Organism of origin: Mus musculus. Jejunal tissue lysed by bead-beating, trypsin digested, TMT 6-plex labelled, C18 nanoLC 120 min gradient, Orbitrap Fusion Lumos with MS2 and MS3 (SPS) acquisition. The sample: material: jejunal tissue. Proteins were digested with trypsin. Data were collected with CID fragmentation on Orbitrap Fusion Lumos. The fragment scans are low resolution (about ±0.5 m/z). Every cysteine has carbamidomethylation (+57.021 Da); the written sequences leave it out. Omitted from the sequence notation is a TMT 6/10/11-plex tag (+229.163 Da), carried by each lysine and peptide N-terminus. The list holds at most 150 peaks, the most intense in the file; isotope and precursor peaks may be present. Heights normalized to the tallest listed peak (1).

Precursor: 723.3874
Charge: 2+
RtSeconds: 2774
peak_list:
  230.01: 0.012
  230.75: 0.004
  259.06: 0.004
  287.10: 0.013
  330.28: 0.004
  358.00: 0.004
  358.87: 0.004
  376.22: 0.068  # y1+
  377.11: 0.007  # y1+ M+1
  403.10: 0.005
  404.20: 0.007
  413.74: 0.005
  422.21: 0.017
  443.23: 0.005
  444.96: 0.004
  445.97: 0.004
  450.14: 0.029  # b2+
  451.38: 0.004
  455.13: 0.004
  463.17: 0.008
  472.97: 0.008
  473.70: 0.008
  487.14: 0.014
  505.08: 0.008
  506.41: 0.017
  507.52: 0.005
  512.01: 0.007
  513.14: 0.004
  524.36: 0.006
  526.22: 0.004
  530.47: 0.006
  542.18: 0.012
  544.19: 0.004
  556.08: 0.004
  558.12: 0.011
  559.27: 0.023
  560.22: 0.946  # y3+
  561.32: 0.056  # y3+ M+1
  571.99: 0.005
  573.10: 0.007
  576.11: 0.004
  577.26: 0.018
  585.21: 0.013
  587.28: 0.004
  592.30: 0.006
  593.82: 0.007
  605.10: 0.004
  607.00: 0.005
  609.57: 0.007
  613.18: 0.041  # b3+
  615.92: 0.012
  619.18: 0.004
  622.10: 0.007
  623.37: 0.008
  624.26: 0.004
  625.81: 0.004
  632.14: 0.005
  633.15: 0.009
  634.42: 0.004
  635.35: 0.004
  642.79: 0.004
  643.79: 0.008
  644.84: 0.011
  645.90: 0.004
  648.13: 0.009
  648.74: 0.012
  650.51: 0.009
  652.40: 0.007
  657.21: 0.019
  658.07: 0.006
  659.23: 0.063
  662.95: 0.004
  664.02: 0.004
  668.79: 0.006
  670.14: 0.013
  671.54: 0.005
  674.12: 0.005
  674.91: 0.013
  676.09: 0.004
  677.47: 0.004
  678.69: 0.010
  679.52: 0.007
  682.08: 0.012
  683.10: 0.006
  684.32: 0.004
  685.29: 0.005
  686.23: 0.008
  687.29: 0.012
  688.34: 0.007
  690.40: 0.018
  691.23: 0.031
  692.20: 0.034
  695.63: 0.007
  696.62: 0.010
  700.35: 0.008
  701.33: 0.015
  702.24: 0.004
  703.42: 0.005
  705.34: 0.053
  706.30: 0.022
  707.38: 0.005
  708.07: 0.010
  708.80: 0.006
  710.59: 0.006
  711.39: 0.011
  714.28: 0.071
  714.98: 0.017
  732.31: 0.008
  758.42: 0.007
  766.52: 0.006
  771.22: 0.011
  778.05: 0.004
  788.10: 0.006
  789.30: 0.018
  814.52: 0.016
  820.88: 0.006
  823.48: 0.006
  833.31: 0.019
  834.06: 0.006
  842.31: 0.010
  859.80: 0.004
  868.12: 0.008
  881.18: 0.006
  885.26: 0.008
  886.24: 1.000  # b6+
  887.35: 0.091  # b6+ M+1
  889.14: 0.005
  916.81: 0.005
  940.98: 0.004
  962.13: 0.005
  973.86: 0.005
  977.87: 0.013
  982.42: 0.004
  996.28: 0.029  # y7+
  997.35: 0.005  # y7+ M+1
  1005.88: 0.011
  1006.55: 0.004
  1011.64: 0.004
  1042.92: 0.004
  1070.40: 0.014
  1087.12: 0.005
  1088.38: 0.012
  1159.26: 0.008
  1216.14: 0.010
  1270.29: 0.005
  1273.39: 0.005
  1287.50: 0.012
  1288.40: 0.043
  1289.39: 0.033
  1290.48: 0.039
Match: GYYTGDPSK, secure, 99%
Modifications: only the fixed ones
Formula: C60[13C]8H102N12[15N]2O20
Calculated monoisotopic mass: 1444.7604 Da
Precursor error: -0.1 ppm
Intensity explained: 62%
Bond coverage: 4 of 8
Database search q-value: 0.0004
Source protein: Glutathione S-transferase 3, mitochondrial (Mgst3, Q9CPU4)
Measured neutral mass: 1444.760 Da
Peptide ends: one end was not made by the enzyme
Order taken from the database: G1-Y2, T4-D6, P7-S8